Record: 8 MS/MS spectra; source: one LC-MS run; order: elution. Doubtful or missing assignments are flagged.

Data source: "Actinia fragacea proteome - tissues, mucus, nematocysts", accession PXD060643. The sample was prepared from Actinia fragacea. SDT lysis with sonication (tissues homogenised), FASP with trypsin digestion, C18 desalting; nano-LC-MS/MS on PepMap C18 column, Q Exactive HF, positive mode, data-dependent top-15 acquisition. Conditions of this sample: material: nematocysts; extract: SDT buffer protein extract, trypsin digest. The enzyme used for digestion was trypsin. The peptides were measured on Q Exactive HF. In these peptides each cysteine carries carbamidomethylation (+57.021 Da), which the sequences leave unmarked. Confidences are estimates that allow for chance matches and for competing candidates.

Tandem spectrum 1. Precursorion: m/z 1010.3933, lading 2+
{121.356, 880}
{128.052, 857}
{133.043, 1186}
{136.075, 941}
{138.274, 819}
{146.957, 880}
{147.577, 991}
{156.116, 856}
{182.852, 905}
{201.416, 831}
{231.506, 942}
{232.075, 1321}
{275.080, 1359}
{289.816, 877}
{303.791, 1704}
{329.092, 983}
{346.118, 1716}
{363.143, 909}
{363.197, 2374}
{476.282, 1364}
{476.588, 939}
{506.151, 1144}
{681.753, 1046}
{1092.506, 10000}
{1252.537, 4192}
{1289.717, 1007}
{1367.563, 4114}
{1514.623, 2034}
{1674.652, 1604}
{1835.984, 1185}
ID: CANCFDCPSCGNTLSTR
Chance of being right: 99%
Other possibilities: none
Molecular formula: C77H122N26O30S4; Calculated mass: 2018.7703 Da; Share of listed intensity explained: 67%; Protein match: Dynactin subunit 4 (LOC116307175, A0A6P8J7X7); Residues the ladder does not order: C1-A2, P8-T13, S15-R17
Fragment ions: 363.197 (y3), 476.282 (y4), 1092.506 (y10), 1252.537 (y11), 1367.563 (y12), 1514.623 (y13), 1674.652 (y14), 232.075 (b2), 346.118 (b3), 506.151 (b4), 329.092 (b3-NH3), 133.043 (a1), 275.080 (int(NC))

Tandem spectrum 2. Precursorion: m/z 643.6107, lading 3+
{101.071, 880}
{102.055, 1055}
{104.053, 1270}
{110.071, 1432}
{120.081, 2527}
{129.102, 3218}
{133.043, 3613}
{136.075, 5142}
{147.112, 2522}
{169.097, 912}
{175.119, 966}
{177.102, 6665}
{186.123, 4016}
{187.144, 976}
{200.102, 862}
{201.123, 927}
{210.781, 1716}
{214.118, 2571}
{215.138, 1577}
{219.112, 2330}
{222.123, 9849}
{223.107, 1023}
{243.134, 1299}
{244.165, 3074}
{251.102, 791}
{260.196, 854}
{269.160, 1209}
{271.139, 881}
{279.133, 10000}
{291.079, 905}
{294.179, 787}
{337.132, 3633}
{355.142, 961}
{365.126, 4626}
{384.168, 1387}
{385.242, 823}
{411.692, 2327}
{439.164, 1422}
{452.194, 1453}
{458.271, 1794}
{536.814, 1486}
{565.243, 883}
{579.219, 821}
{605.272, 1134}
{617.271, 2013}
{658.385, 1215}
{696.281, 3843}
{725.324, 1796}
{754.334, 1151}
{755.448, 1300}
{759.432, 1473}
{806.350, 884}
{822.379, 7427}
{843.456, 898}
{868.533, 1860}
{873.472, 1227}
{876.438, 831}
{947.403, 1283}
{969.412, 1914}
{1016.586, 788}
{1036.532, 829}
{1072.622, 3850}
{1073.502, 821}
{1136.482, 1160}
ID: M(ox)PPPPCPPGCPSACYPK
Chance of being right: 90%
Other possibilities: none
Molecular formula: C83H125N21O24S4; Calculated mass: 1927.8089 Da; Share of listed intensity explained: 31%; Protein match: Leucine-rich repeat extensin-like protein 3 (LOC116296498, A0A6P8I6N5); Residues the ladder does not order: M1-C6, P8-G9, S12-Y15
Fragment ions: 147.112 (y1), 244.165 (y2), 725.324 (y6), 822.379 (y7), 411.692 (y7^2+), 1136.482 (y10), 617.271 (y11^2+), 696.281 (b6), 947.403 (b9), 129.102 (y1-H2O), 355.142 (int(PPC)), 452.194 (int(PPPC)), 579.219 (int(PSACY)), 104.053 (immonium M), 133.043 (immonium C(cam)), 136.075 (immonium Y)
Likely also present: YSYNTSLPVSR/2 at m/z 643.82, with 175.119 (y1), 251.102 (b2), 458.271 (y4), 658.385 (y6), 759.432 (y7), 873.472 (y8), 1036.532 (y9)

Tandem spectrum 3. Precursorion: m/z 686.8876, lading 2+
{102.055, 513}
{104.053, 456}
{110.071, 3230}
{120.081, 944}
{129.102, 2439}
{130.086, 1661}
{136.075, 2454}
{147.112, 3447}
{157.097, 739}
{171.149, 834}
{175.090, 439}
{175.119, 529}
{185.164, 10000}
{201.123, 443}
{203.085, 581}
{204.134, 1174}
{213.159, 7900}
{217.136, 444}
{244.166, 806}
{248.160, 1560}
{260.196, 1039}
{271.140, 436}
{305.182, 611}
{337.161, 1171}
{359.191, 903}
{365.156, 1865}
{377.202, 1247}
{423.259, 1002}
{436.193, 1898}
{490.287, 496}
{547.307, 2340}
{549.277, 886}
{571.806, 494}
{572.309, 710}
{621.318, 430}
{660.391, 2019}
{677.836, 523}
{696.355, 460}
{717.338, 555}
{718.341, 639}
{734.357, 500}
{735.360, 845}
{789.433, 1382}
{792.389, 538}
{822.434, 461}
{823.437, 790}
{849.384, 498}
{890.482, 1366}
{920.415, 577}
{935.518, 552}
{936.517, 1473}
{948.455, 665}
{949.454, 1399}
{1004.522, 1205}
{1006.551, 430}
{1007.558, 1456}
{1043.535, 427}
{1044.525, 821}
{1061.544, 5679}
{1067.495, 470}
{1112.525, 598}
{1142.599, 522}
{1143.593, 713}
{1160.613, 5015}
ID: LVVGNTEIGIETK
Chance of being right: 50%
Other possibilities: LVVGNTELGIETK, probability 50%
Mass alone cannot separate the I and L versions.
Fragment ions, taking the likeliest candidate: 147.112 (y1), 248.160 (y2), 377.202 (y3), 490.287 (y4), 547.307 (y5), 660.391 (y6), 789.433 (y7), 890.482 (y8), 1004.522 (y9), 1061.544 (y10), 1160.613 (y11), 213.159 (b2), 129.102 (y1-H2O), 130.086 (y1-NH3), 359.191 (y3-H2O), 1043.535 (y10-H2O), 1044.525 (y10-NH3), 1142.599 (y11-H2O), 1143.593 (y11-NH3), 571.806 (y11-H2O^2+), 696.355 (b7-NH3), 185.164 (a2), 157.097 (int(VG)), 271.140 (int(VGN)), 102.055 (immonium E)

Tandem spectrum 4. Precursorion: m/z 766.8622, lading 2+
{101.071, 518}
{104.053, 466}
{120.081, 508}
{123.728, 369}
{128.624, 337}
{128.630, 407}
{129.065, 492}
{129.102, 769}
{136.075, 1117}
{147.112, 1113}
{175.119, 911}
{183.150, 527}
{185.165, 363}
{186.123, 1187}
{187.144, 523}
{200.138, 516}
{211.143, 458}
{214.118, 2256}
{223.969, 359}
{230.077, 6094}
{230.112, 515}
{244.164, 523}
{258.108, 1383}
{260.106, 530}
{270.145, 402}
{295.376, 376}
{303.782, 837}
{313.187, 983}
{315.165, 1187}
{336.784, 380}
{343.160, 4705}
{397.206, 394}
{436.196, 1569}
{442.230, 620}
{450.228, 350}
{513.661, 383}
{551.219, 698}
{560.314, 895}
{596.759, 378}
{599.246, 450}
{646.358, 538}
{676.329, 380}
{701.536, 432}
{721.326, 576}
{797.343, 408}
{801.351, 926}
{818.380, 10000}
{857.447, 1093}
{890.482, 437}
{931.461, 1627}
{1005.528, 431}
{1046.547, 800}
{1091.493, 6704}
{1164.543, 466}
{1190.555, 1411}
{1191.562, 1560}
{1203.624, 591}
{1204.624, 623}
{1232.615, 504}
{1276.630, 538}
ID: DNLVCIPAVDCTR
Chance of being right: 99%
Other possibilities: none
Molecular formula: C62H105N19O22S2; Calculated mass: 1531.7123 Da; Share of listed intensity explained: 60%; Protein match: Uncharacterized protein LOC116292684 (LOC116292684, A0A6P8HHL7); Residues the ladder does not order: D1-N2, A8-V9, C11-T12
Fragment ions: 175.119 (y1), 436.196 (y3), 551.219 (y4), 721.326 (y6), 818.380 (y7), 931.461 (y8), 1091.493 (y9), 1190.555 (y10), 230.077 (b2), 343.160 (b3), 442.230 (b4), 801.351 (y7-NH3), 315.165 (a3), 183.150 (int(IP-CO)), 211.143 (int(IP)), 260.106 (int(VC)), 1191.562 (y10 iso1)

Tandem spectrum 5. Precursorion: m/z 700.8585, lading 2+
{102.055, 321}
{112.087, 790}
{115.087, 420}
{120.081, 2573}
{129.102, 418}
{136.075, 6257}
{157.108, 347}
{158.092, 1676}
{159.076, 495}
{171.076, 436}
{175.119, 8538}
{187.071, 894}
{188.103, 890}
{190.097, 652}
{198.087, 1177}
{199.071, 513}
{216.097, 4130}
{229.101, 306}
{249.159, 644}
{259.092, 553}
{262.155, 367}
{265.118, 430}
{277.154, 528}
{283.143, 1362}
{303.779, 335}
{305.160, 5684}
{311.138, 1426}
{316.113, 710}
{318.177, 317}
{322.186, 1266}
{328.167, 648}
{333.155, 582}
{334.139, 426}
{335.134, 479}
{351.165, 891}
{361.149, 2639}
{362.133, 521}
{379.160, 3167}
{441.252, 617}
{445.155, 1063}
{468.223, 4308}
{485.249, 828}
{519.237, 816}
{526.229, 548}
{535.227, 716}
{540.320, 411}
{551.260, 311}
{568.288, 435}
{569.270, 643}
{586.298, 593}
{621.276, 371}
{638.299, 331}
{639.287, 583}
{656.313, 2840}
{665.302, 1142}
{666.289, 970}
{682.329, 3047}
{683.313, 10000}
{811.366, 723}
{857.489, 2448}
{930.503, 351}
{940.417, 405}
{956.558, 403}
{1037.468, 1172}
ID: DAEEVPMVLVGNK
Chance of being right: 90%
Other possibilities: none
Molecular formula: C60H101N15O21S; Calculated mass: 1399.7017 Da; Share of listed intensity explained: 8%; Protein match: small monomeric GTPase (LOC116286412, A0A6P8GX05); Residues the ladder does not order: D1-A2, P6-V10, G11-K13
Fragment ions: 318.177 (y3), 857.489 (y8), 956.558 (y9), 187.071 (b2), 316.113 (b3), 445.155 (b4), 129.102 (y1-H2O), 159.076 (a2), 102.055 (immonium E)

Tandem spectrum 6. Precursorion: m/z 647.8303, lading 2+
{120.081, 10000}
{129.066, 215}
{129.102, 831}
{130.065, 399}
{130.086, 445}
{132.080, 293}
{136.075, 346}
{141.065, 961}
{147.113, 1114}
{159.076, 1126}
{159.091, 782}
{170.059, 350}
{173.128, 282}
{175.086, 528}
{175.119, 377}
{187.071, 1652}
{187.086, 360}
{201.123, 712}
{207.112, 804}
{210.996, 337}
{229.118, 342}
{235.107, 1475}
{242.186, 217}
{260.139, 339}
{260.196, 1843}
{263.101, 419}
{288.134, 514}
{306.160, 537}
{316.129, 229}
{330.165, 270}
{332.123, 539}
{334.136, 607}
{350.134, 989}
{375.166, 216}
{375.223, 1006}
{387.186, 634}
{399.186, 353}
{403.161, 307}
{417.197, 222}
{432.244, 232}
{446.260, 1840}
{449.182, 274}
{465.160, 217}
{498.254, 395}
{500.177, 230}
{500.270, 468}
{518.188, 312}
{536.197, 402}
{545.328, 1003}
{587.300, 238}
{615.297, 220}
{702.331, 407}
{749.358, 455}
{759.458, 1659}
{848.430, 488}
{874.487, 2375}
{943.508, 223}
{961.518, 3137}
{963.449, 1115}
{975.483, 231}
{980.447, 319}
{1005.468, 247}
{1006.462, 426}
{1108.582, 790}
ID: ADFSDITVADLK
Chance of being right: 99%
Other possibilities: none
Molecular formula: C57H91N13O21; Calculated mass: 1293.6452 Da; Share of listed intensity explained: 75%; Protein match: Calcium-transporting ATPase (LOC116299016, A0A6P8ICL2); Residues the ladder does not order: A1-D2, I6-T7
Fragment ions: 147.113 (y1), 260.196 (y2), 375.223 (y3), 446.260 (y4), 545.328 (y5), 759.458 (y7), 874.487 (y8), 961.518 (y9), 1108.582 (y10), 187.071 (b2), 334.136 (b3), 536.197 (b5), 129.102 (y1-H2O), 130.086 (y1-NH3), 242.186 (y2-H2O), 943.508 (y9-H2O), 316.129 (b3-H2O), 403.161 (b4-H2O), 518.188 (b5-H2O), 159.076 (a2), 173.128 (int(TV-CO)), 201.123 (int(TV)), 207.112 (int(FS-CO)), 229.118 (int(DI)), 235.107 (int(FS)), 263.101 (int(DF)), 330.165 (int(DIT)), 332.123 (int(DFS-H2O)), 350.134 (int(DFS)), 387.186 (int(TVAD)), 417.197 (int(SDIT)), 465.160 (int(DFSD)), 120.081 (immonium F)

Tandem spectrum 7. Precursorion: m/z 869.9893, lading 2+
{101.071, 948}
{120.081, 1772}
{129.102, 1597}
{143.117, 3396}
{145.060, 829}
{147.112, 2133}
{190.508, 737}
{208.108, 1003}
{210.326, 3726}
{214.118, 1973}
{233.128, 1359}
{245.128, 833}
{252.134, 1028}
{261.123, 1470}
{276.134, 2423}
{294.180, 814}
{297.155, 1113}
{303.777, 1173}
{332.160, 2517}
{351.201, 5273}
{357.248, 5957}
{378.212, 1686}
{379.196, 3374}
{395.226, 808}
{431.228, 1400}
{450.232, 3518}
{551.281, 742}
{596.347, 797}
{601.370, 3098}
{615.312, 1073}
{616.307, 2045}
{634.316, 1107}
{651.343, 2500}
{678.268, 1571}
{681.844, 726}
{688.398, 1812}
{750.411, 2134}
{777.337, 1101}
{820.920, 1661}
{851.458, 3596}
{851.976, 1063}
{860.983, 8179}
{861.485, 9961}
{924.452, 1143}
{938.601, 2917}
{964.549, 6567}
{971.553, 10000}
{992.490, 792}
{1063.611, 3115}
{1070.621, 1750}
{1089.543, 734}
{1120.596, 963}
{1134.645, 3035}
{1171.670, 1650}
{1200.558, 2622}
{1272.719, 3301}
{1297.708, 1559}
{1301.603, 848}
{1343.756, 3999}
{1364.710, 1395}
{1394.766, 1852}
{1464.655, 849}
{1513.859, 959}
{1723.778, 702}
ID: QPAVATTVPSVSPFPLK
Chance of being right: 99%
Other possibilities: none
Molecular formula: C81H131N19O23; Calculated mass: 1737.9665 Da; Share of listed intensity explained: 55%; Protein match: Failed axon connections homolog (LOC116308485, A0A6P8J421); Residues the ladder does not order: Q1-P2, P9-V11, P13-F14, P15-L16
Fragment ions: 147.112 (y1), 357.248 (y3), 601.370 (y5), 688.398 (y6), 971.553 (y9), 1070.621 (y10), 1171.670 (y11), 1272.719 (y12), 1343.756 (y13), 1513.859 (y15), 297.155 (b3), 129.102 (y1-H2O), 208.108 (b2-H2O), 378.212 (b4-H2O), 379.196 (b4-NH3), 450.232 (b5-NH3), 551.281 (b6-NH3), 651.343 (b7-H2O), 750.411 (b8-H2O), 1120.596 (b12-H2O), 1364.710 (b14-H2O), 101.071 (a1), 860.983 (parent-H2O^2+), 245.128 (int(PF)), 332.160 (int(SPF)), 431.228 (int(VSPF)), 615.312 (int(PSVSPF)), 120.081 (immonium F), 861.485 (parent-H2O^2+ iso1)
Likely also present: GSSDPYAVITVGAQTFK/2 at m/z 870.94, with 145.060 (b2), 294.180 (y2), 395.226 (y3), 678.268 (b7), 777.337 (b8), 851.458 (y8), 964.549 (y9), 1063.611 (y10), 1134.645 (y11), 1297.708 (y12), 1394.766 (y13)

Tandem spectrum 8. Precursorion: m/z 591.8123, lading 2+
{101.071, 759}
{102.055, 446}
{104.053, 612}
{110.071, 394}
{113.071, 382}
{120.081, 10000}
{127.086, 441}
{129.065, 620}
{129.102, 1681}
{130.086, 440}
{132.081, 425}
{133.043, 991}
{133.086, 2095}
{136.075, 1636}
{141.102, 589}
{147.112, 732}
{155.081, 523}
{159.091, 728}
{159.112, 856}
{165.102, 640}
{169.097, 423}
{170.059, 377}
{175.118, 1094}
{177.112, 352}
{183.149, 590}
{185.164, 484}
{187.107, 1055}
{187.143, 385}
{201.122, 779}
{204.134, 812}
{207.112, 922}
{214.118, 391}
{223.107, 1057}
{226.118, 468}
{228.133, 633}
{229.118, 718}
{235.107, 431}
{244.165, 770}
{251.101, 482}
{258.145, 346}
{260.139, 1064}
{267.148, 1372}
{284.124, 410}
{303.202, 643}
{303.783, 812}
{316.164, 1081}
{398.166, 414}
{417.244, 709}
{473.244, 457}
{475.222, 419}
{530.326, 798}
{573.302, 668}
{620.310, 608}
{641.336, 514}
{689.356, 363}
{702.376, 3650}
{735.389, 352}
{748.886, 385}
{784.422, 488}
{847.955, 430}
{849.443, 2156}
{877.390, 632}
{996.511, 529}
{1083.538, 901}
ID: VSFFGDLNVGK
Chance of being right: 99%
Other possibilities: none
Molecular formula: C55H83N13O16; Calculated mass: 1181.6081 Da; Share of listed intensity explained: 53%; Residues the ladder does not order: G5-D6
Fragment ions: 147.112 (y1), 204.134 (y2), 303.202 (y3), 417.244 (y4), 530.326 (y5), 702.376 (y7), 849.443 (y8), 996.511 (y9), 1083.538 (y10), 187.107 (b2), 129.102 (y1-H2O), 130.086 (y1-NH3), 169.097 (b2-H2O), 316.164 (b3-H2O), 159.112 (a2), 201.122 (int(DL-CO)), 207.112 (int(SF-CO)), 214.118 (int(NV)), 228.133 (int(LN)), 229.118 (int(DL)), 235.107 (int(SF)), 120.081 (immonium F)